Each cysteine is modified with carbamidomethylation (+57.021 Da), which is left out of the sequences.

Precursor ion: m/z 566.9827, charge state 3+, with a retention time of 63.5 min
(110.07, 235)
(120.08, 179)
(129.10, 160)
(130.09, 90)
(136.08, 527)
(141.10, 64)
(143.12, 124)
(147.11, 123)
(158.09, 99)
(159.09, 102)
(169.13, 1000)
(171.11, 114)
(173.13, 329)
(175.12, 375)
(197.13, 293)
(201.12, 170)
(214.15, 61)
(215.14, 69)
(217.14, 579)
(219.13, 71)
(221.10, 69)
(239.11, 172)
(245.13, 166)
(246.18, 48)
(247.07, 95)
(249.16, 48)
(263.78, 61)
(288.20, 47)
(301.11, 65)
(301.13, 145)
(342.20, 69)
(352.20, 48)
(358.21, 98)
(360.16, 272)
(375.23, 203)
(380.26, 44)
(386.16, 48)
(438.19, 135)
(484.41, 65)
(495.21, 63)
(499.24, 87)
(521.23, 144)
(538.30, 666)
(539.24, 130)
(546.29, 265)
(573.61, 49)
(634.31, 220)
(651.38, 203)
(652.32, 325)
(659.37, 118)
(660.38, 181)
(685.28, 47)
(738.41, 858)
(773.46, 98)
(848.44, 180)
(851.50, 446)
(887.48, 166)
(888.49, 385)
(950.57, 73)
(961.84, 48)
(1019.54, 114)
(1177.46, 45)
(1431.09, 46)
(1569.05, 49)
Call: YHHTIPVISLYSLR, probability 99%
PTMs: none; Error: +0.6 ppm; Backbone bonds with an ion: 12 of 13; Residues the ladder does not order: Y1-H2
Fragment assignments: {"110.07": "immonium H", "136.08": "immonium Y", "158.09": "y1-NH3", "169.13": "internal-PV-CO", "173.13": "internal-IS-CO", "175.12": "y1", "197.13": "internal-PV", "201.12": "internal-IS", "215.14": "internal-TI", "221.10": "internal-HT-H2O", "239.11": "internal-HT", "288.20": "y2", "301.13": "b2", "352.20": "internal-HTI", "358.21": "y3-NH3", "375.23": "y3", "438.19": "b3", "521.23": "b4-H2O", "538.30": "y4", "539.24": "b4", "634.31": "b5-H2O", "651.38": "y5", "652.32": "b5", "738.41": "y6", "848.44": "b7", "851.50": "y7", "950.57": "y8"}

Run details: Derived from Homo sapiens. Sample conditions: clinical group: histologically normal; time: adult; material: liver; extract: basic reversed-phase peptide fractionation; method: basic reversed-phase fractionation, LTQ Orbitrap Elite; fraction: 07. MS2 fragmentation method: HCD.